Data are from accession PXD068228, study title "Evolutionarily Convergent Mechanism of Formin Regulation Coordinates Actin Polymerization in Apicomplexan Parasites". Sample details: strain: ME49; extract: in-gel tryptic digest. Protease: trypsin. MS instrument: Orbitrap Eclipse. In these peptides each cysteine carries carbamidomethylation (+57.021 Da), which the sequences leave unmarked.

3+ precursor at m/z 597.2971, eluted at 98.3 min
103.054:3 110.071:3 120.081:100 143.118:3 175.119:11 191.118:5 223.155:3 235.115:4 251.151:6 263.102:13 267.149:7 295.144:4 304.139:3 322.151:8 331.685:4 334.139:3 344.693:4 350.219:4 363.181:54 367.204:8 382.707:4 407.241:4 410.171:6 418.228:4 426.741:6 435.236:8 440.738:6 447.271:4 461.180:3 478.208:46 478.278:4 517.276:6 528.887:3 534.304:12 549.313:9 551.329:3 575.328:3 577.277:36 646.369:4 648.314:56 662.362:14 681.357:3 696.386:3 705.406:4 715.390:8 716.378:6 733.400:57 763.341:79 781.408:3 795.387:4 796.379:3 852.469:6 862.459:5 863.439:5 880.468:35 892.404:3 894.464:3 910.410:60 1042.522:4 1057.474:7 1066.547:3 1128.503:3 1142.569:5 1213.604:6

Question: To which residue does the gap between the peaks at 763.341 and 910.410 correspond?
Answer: The step is 147.069; phenylalanine (F) has residue mass 147.068 and matches it.

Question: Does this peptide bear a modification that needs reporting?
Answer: Nope.

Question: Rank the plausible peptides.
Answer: SPHLVQAFFDAVDGMR (confidence 99%)

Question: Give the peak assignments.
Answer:
  175.119 y1
  363.181 y3
  478.208 y4
  577.277 y5
  648.314 y6
  763.341 y7
  910.410 y8
  1057.474 y9
  322.151 b3
  435.236 b4
  534.304 b5
  662.362 b6
  331.685 b6++
  733.400 b7
  367.204 b7++
  880.468 b8
  440.738 b8++
  1142.569 b10
  1213.604 b11
  461.180 y4-NH3
  892.404 y8-H2O
  304.139 b3-H2O
  715.390 b7-H2O
  716.378 b7-NH3
  862.459 b8-H2O
  863.439 b8-NH3
  407.241 a4
  705.406 a7
  852.469 a8
  223.155 int HL-CO
  251.151 int HL
  263.102 int FD
  267.149 int FF-CO
  295.144 int FF
  334.139 int FDA
  350.219 int HLV
  410.171 int FFD
  447.271 int PHLV
  478.278 int HLVQ
  575.328 int PHLVQ
  646.369 int PHLVQA
  110.071 immonium H
  120.081 immonium F
Further peaks fit a co-eluting peptide: LPNQDIVNVFMAEAAR/3 at m/z 596.64, with y5 517.276, b6 681.357, y7 795.387, b8 894.464